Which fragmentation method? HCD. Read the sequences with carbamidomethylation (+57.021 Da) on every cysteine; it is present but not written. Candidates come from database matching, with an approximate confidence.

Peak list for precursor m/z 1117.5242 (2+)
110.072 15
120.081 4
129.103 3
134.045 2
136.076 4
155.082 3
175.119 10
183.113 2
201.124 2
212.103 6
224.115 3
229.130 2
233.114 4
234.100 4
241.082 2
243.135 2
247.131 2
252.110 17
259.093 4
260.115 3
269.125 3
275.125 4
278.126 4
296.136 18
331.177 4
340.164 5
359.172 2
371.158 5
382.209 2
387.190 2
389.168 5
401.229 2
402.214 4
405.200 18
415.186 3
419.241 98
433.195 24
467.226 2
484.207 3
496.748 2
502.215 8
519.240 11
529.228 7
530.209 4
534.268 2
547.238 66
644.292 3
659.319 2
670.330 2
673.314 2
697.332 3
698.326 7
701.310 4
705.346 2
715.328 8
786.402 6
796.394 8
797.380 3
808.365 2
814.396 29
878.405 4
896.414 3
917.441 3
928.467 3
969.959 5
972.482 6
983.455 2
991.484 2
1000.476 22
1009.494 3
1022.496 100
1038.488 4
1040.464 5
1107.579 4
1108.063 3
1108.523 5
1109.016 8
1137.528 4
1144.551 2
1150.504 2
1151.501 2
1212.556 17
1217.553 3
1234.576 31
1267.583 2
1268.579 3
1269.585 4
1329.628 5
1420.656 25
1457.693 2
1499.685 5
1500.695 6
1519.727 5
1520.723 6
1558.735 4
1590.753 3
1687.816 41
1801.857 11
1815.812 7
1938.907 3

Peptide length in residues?
Residues: 19.

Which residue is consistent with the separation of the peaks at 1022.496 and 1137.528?
Spacing 115.032 -> aspartate (D), residue mass 115.027.

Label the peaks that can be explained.
y1 +R 175.119 | y3 +PF 419.241 | y4 +D 534.268 | y5 +Y 697.332 | y6 +V 796.394 | y8 +PE 1022.496 | y9 +D 1137.528 | y10 +P 1234.576 | y11 +W 1420.656 | y12 +V 1519.727 | y13 +A 1590.753 | y14 +P 1687.816 | y15 +N 1801.857 | y16 +H 1938.907 | y16 2+ 969.959 | y17 2+ +H 1038.488 | b3 +GTH 296.136 | b4 +H 433.195 | b5 +N 547.238 | b6 +P 644.292 | b7 +A 715.328 | b8 +V 814.396 | b9 +W 1000.476 | b11 +PD 1212.556 | b16 1815.812 | y3-H2O 401.229 | y3-NH3 402.214 | y10-NH3 1217.553 | b3-H2O 278.126 | b4-H2O 415.186 | b5-H2O 529.228 | b5-NH3 530.209 | b9-NH3 983.455 | a4 405.200 | a5 519.240 | a8 786.402 | a9 972.482 | parent-H2O 2+ 1108.523 | parent-NH3 2+ 1109.016 | int NP 212.103 | int HN-CO 224.115 | int HH-CO 247.131 | int HN 252.110 | int HH 275.125 | int NPAV 382.209 | int HHN 389.168 | imm(H) 110.072 | imm(F) 120.081 | imm(Y) 136.076 | y12 isotope 1520.723

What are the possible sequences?
  GTHHNPAVWPDPEVYDPFR, secure